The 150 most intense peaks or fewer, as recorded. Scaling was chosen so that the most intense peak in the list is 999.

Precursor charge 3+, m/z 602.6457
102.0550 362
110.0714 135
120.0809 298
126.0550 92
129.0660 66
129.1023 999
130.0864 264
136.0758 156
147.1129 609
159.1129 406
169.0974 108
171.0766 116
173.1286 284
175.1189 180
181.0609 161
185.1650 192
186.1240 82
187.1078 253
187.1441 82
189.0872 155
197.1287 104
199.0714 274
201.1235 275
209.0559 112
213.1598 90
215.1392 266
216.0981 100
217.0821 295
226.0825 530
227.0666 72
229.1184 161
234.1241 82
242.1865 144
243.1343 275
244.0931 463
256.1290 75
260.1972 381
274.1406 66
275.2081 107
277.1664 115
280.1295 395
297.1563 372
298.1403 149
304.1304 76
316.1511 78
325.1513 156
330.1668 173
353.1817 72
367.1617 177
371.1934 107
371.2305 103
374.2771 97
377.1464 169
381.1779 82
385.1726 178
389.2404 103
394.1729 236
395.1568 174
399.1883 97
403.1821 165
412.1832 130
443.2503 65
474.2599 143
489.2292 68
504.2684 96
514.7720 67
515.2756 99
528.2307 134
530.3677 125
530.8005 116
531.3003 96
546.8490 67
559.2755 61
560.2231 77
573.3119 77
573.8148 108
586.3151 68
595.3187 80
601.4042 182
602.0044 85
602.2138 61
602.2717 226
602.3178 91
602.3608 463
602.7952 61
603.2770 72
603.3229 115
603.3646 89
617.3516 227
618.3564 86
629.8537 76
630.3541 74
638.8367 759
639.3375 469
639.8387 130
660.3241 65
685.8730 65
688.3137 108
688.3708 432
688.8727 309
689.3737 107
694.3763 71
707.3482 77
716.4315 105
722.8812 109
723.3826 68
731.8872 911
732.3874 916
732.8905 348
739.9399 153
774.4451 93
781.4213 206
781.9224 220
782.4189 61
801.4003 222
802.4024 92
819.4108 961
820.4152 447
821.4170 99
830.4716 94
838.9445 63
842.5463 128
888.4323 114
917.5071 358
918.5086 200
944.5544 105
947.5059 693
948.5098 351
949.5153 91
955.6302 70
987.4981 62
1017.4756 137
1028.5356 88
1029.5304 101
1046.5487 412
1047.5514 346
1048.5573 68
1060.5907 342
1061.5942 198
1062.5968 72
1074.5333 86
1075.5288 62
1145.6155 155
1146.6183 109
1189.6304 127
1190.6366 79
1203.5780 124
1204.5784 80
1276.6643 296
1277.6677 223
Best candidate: ENVSVSEIKSDLDELK with an M+1 precursor (confidence 90%)
Mods: none | Theoretical neutral mass: 1803.9102 Da | Matched intensity: 62% | Residues the ladder does not order: E1-N2, S10-D11
Fragment matches:
129.1023  y1-H2O
819.4108  y7
732.3874  y13^2+ iso1
731.8872  y13^2+
638.8367  y11^2+
947.5059  y8
147.1129  y1
226.0825  b2-H2O
639.3375  y11^2+ iso1
244.0931  b2
820.4152  y7 iso1
688.3708  y12^2+
159.1129  int VS-CO
260.1972  y2
102.0550  a1
948.5098  y8 iso1
732.8905  y13^2+ iso2
1060.5907  y9
688.8727  y12^2+ iso1
1276.6643  y11
217.0821  int SE
201.1235  int DL-CO
243.1343  int EI
199.0714  int SE-H2O
215.1392  int EI-CO
130.0864  y1-NH3
187.1078  int VS
617.3516  y5
1277.6677  y11 iso1
801.4003  y7-H2O
781.9224  y14^2+ iso1
781.4213  y14^2+
1061.5942  y9 iso1
330.1668  int SEI
403.1821  int SVSE
229.1184  int DL
325.1513  b3-H2O
189.0872  int SE-CO
298.1403  int VSE-H2O
242.1865  y2-H2O
474.2599  y8^2+
412.1832  b4-H2O
639.8387  y11^2+ iso2
1189.6304  y10
530.8005  y9^2+
722.8812  y13-H2O^2+
169.0974  int VS-H2O
689.3737  y12^2+ iso2
371.2305  y3-H2O
389.2404  y3
216.0981  a2
821.4170  y7 iso2
504.2684  y4
531.3003  y9^2+ iso1
802.4024  y7-H2O iso1
602.3178  precursor^3+
949.5153  y8 iso2
618.3564  y5 iso1
595.3187  y10^2+
1190.6366  y10 iso1
316.1511  int VSE
256.1290  int SVS-H2O
227.0666  b2-NH3
1062.5968  y9 iso2
586.3151  y10-H2O^2+
723.3826  y13-H2O^2+ iso1
274.1406  int SVS
782.4189  y14^2+ iso2

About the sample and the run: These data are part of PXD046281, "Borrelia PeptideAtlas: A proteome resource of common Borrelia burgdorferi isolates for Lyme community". Organism of origin: Borreliella burgdorferi. Recorded for this sample: run type: fraction series; strain: B31-5A4; extract: total proteome, high pH reversed-phase fractionation; fraction: fraction 9.